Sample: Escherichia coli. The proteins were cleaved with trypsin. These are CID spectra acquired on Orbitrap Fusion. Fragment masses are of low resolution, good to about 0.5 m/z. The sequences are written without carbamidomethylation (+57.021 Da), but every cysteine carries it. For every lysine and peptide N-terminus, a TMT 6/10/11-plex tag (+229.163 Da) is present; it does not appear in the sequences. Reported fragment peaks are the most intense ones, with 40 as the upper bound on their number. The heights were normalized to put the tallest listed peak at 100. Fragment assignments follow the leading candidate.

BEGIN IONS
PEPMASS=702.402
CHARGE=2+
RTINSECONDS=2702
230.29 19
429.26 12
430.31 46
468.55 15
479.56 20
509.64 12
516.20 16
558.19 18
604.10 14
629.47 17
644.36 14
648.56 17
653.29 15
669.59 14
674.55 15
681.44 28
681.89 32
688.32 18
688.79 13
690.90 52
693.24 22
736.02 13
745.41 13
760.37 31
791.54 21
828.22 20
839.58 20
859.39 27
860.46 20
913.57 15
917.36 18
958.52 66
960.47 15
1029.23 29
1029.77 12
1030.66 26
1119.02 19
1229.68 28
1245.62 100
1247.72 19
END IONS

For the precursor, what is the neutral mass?
Mass (neutral) 1402.789 Da, computed as (m/z − 1.00728) × 2.

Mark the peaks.
y6 644.36; y9 +AAM 917.36; y10 +L 1030.66; b4 558.19; b5 +A 629.47; b6 +M 760.37; b7 +V 859.39; b8 +V 958.52; b9 +A 1029.77; b11 +AE 1229.68; y4-NH3 429.26; p-H2O++ 693.24

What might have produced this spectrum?
1. GSLAAMVVAAER (almost certain, 99%)

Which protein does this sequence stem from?
Succinyl-diaminopimelate desuccinylase (dapE, Q8XBE0), residues 102 to 113.